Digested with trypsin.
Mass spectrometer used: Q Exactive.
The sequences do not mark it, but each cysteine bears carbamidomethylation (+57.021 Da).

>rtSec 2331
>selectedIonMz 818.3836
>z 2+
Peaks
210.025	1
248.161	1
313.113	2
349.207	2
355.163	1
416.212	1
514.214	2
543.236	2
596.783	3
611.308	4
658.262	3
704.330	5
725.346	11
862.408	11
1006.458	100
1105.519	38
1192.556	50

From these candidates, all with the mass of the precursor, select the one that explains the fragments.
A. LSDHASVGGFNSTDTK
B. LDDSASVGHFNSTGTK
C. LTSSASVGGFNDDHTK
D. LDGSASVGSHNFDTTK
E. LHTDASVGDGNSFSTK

D

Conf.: 99%
Peak identities: 248.161 = y2 | 349.207 = y3 | 611.308 = y5 | 725.346 = y6 | 862.408 = y7 | 1006.458 = y9 | 1105.519 = y10 | 1192.556 = y11 | 596.783 = y11^2 | 704.330 = y14^2 | 355.163 = b4-H2O